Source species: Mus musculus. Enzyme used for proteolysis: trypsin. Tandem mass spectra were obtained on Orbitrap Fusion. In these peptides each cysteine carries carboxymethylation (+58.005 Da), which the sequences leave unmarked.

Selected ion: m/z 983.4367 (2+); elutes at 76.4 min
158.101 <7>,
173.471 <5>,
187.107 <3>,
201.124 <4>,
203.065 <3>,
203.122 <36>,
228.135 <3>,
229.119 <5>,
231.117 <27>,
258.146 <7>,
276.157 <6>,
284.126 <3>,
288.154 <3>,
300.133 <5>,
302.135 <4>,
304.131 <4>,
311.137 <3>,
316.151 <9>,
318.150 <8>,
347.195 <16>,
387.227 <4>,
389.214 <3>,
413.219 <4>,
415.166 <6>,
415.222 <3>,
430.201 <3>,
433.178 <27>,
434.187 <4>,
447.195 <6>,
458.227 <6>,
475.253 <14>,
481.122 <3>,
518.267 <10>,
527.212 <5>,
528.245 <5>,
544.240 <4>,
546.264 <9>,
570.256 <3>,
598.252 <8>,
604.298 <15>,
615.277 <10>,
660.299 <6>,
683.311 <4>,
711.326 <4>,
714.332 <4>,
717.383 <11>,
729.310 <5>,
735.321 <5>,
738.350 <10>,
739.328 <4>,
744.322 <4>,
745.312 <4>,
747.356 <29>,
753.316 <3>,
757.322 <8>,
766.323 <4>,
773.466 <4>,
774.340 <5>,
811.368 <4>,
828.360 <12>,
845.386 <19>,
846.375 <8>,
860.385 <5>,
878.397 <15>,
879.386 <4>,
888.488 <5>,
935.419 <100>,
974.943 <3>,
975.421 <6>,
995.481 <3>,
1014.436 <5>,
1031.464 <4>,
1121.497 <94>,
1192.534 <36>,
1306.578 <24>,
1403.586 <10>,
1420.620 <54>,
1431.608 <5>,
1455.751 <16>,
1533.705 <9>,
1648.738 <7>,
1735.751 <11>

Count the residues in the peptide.
17 residues in total.

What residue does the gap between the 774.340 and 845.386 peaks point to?
Subtraction gives 71.046, which matches the residue mass of alanine (A) (71.037).

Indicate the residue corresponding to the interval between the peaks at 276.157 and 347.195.
The spacing comes out at 71.038. That corresponds to alanine (A), residue mass 71.037.

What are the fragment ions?
y(2)+ +EK 276.157; y(3)+ +A 347.195; y(4)+ +Q 475.253; y(5)+ +E 604.298; y(6)+ +L 717.383; y(7)+ +C 878.397; y(8)+ +G 935.419; y(9)+ +W 1121.497; y(10)+ +A 1192.534; y(11)+ +N 1306.578; y(12)+ +N 1420.620; y(13)+ +I 1533.705; y(14)+ +D 1648.738; y(15)+ +S 1735.751; b(2)+ +MV 231.117; b(3)+ +S 318.150; b(4)+ +D 433.178; b(5)+ +I 546.264; b(6)+ +N 660.299; b(7)+ +N 774.340; b(8)+ +A 845.386; b(9)+ +W 1031.464; y(2)-H2O+ 258.146; y(4)-NH3+ 458.227; y(7)-H2O+ 860.385; y(12)-NH3+ 1403.586; b(4)-H2O+ 415.166; b(5)-H2O+ 528.245; b(7)-NH3+ 757.322; b(8)-NH3+ 828.360; b(9)-NH3+ 1014.436; a(2)+ 203.122; a(5)+ 518.267; int VS 187.107; int DI-CO 201.124; int SD 203.065; int IN 228.135; int DI 229.119; int VSD-H2O 284.126; int NNA 300.133; int VSD 302.135; int SDI 316.151; int INNA 413.219; int VSDI 415.222

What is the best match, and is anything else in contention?
MVSDINNAWGCLEQAEK
Assignment confidence: high, 99%
Alternative assignments: none in contention

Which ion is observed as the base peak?
For m/z 935.419, the assignment is y(8)+: the last 8 residues (GCLEQAEK), charge 1+.